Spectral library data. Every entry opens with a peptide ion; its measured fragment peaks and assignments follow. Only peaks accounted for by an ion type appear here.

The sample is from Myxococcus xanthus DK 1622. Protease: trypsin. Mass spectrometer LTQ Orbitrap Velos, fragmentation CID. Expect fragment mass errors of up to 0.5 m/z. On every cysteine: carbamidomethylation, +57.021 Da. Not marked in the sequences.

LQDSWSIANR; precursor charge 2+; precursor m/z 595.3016
225.27, 7 b2-17
242.16, 21 b2
289.32, 8 y2
357.19, 16 b3
358.14, 3 b3 M+1
360.24, 34 y3
444.30, 7 b4
473.40, 15 y4
474.56, 3 y4 M+1
538.81, 12 y9^2
560.37, 47 y5
561.52, 10 y5 M+1
586.19, 22 prec-18^2
612.42, 4 b5-18
630.35, 9 b5
717.44, 4 b6
746.52, 20 y6
747.41, 7 y6 M+1
812.44, 3 b7-18
830.43, 6 b7
833.50, 25 y7
834.70, 13 y7 M+1
930.54, 6 y8-18
931.72, 5 y8-18 M+1
948.55, 100 y8
949.55, 35 y8 M+1
Reliability: 99%